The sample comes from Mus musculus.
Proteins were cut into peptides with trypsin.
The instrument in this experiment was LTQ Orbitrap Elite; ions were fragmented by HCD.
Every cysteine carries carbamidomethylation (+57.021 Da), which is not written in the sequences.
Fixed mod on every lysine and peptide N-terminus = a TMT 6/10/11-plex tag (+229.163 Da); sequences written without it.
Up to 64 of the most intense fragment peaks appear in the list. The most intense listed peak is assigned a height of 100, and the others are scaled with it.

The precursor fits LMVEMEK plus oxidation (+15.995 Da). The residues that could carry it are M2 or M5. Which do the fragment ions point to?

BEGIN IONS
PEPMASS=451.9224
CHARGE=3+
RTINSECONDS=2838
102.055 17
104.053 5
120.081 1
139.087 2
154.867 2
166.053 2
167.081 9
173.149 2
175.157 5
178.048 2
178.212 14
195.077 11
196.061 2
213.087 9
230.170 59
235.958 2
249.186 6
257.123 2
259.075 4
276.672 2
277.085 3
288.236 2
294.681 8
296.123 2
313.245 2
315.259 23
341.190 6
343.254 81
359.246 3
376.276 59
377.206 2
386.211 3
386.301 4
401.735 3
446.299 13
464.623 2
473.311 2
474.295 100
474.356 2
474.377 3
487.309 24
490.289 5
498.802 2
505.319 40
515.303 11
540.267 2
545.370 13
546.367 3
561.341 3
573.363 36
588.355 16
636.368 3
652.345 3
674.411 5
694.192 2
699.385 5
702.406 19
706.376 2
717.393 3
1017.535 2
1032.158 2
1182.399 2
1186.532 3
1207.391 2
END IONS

Judged by b2 at 474.295, b3 at 573.363 and b4 at 702.406, the fit is to M5 and not to M2. Localized to M5: LMVEM[Oxidation]EK.

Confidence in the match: near certain
Ions assigned: immonium E at 102.055; immonium M at 104.053; cleaved tag at 230.170; internal EM[Oxidation]-H2O at 259.075; internal EM[Oxidation] at 277.085; a1 at 315.259; b1 at 343.254; y1-NH3 at 359.246; y1 at 376.276; a2 at 446.299; b2 at 474.295; y2-H2O at 487.309; y2 at 505.319; a3 at 545.370; b3 at 573.363; y3-CH4SO at 588.355; a4 at 674.411; b4 at 702.406